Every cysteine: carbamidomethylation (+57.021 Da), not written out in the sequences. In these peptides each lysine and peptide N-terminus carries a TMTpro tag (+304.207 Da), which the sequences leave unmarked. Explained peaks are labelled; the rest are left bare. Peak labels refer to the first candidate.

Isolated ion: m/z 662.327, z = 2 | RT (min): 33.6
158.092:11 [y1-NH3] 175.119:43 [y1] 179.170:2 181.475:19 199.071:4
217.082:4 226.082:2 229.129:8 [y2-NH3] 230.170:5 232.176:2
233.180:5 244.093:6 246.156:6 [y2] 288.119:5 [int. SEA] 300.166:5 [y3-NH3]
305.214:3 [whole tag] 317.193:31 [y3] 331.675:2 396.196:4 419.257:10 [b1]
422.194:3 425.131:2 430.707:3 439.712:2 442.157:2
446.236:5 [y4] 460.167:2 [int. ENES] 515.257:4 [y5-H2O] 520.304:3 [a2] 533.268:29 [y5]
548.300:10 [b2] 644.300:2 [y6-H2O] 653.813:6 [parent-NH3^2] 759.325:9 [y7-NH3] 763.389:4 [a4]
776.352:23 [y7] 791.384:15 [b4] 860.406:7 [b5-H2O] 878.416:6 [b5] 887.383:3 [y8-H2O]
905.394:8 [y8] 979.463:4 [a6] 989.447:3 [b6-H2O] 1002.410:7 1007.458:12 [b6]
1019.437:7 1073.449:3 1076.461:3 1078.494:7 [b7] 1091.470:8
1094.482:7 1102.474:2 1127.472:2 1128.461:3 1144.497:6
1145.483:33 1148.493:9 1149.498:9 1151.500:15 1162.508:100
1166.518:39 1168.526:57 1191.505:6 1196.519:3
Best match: NENESEAAR, probability 99%
Modifications: only the fixed ones; Elemental formula: C46[13C]7H87N15[15N]2O22; Share of listed intensity explained: 42%; Cleavages seen: 7 of 8; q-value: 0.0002; Precursor neutral mass: 1322.639 Da; Residues the ladder does not order: N3-E4

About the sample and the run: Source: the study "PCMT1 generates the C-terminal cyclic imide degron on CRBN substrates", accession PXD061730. The study covers Homo sapiens and Mus musculus. The sample: run type: fraction series; material: hippocampus; tmt channels: wild type and Crbn knockout mice (4 each); fraction: 4. The peptides come from proteins digested with trypsin. Recorded with HCD fragmentation (instrument: Orbitrap Eclipse).